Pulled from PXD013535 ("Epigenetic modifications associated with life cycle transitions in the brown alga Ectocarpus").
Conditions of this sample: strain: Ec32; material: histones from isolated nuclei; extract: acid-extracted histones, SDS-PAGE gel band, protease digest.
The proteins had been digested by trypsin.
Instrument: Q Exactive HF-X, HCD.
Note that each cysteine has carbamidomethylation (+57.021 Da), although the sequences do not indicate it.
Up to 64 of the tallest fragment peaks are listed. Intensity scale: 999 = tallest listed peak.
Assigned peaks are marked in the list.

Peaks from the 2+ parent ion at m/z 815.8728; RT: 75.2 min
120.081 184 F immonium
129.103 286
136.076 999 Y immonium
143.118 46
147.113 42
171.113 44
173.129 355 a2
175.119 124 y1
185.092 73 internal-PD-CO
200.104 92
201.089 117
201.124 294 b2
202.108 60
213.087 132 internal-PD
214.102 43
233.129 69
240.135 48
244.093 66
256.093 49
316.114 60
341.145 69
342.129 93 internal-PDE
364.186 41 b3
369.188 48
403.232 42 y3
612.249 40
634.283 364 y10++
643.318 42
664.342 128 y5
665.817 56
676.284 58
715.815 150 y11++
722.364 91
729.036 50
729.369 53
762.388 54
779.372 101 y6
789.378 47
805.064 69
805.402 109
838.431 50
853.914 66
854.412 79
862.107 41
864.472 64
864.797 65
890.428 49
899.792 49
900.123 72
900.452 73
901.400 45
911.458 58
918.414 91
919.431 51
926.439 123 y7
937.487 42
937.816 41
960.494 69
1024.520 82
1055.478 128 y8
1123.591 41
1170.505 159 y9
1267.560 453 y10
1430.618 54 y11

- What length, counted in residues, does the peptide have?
  Its length is 13 residues.

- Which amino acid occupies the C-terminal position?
  Arginine, i.e. R.

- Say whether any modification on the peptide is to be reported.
  None.

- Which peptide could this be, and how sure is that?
  #1 SIYPDEFDNFVER - very strong, 99%

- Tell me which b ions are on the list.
  b2 and b3.

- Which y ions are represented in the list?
  y1, y3, y5, y6, y7, y8, y9, y10 and y11.

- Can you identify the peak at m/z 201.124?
  m/z 201.124: b2, the first 2 residues (SI), charge 1+.

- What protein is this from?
  1,3-beta-glucan synthase (Esi_0193_0029, D7FPK0), residues 1060 to 1072.